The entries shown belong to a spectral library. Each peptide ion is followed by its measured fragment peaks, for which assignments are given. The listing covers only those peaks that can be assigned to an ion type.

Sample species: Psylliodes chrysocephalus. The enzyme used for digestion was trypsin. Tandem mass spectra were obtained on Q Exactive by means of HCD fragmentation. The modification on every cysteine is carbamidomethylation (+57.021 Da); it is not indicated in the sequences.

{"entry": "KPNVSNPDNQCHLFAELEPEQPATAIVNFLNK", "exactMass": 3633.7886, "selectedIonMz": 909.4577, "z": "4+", "MZ": [252.134, 261.156, 270.146, 341.182, 355.161, 454.268, 585.341, 594.343, 635.351, 640.341, 649.369, 696.306, 734.422, 752.854, 762.914, 771.422, 826.389, 847.509, 852.418, 861.902, 926.427, 982.969, 1019.589, 1038.476, 1038.982, 1047.490, 1090.627, 1160.544, 1169.672, 1170.658, 1187.678, 1224.571], "h": [52, 77, 48, 43, 494, 46, 78, 191, 101, 53, 93, 39, 162, 89, 59, 103, 98, 152, 44, 136, 304, 251, 160, 82, 121, 1000, 69, 136, 53, 49, 538, 260], "assignment": ["int(PAT-H2O)", "y2", "int(PAT)", "int(PATA)", "int(PEQ)", "int(PATAI)", "y11-H2O++", "y11++", "y5", "b6", "y12-H2O++", "b12++", "y6", "b13++", "y14-NH3++", "y14++", "b14++", "y7", "b8", "b15++", "b16++", "b17++", "y9", "b18-H2O++", "b18-NH3++", "b18++", "y10", "b20++", "y11-H2O", "y11-NH3", "y11", "b21++"]}
How sure: 0.99

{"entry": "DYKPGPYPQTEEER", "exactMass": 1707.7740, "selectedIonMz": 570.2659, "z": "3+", "MZ": [136.076, 155.081, 175.119, 226.118, 251.103, 304.161, 329.664, 415.198, 433.204, 435.701, 436.195, 444.706, 561.267, 562.243, 651.802, 663.294, 715.848, 773.341, 774.327, 791.352, 821.384, 888.406], "h": [341, 159, 270, 380, 686, 283, 245, 361, 182, 302, 333, 969, 439, 335, 230, 1000, 258, 132, 294, 450, 460, 879], "assignment": ["imm(Y)", "int(PG)", "y1", "int(PQ)", "a2", "y2", "b6++", "y3-H2O", "y3", "y7-H2O++", "y7-NH3++", "y7++", "b5", "y4", "y11++", "y5", "y12++", "y6-H2O", "y6-NH3", "y6", "b7", "y7"]}
How sure: 0.99

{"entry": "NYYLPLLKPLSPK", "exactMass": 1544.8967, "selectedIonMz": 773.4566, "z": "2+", "MZ": [129.102, 136.076, 147.113, 201.123, 211.144, 244.165, 250.119, 278.113, 324.230, 441.177, 452.322, 496.829, 541.334, 553.373, 634.898, 669.431, 782.513, 992.651, 1105.737, 1268.800], "h": [151, 602, 69, 65, 87, 122, 460, 535, 69, 930, 68, 255, 316, 84, 60, 103, 57, 1000, 161, 111], "assignment": ["y1-H2O", "imm(Y)", "y1", "int(LS)", "int(LP)", "y2", "a2", "b2", "int(LPL)", "b3", "int(PLLK)", "y9++", "y5", "y10++", "y11++", "y6", "y7", "y9", "y10", "y11"]}
How sure: 0.99

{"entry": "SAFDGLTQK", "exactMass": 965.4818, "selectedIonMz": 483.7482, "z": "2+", "MZ": [84.045, 84.081, 86.097, 88.040, 101.071, 120.081, 129.102, 130.086, 131.082, 147.113, 159.076, 263.102, 275.173, 376.220, 546.327, 661.352, 808.420], "h": [143, 253, 699, 307, 302, 1000, 903, 98, 845, 265, 514, 121, 87, 157, 292, 316, 283], "assignment": ["imm(Q-NH3)", "imm(K-NH3)", "imm(L/I)", "imm(D)", "imm(Q)", "imm(F)", "y1-H2O", "y1-NH3", "a2", "y1", "b2", "int(FD)", "y2", "y3", "y5", "y6", "y7"]}
How sure: 0.99

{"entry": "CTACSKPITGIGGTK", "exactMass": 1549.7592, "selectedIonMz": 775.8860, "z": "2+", "MZ": [129.103, 133.043, 216.134, 234.090, 244.073, 248.160, 262.086, 315.112, 333.123, 362.203, 376.165, 493.154, 532.309, 609.827, 633.353, 645.344, 766.883, 767.375, 843.495, 971.594, 1058.629, 1218.659, 1289.691], "h": [272, 125, 110, 212, 111, 105, 322, 270, 298, 330, 113, 171, 132, 153, 177, 239, 372, 589, 1000, 128, 288, 204, 133], "assignment": ["y1-H2O", "a1", "int(SK)", "a2", "b2-H2O", "y2", "b2", "b3-H2O", "b3", "y4", "int(CSK)", "b4", "y6", "y12++", "y7", "y13++", "precursor-H2O++", "precursor-NH3++", "y9", "y10", "y11", "y12", "y13"]}
How sure: 0.99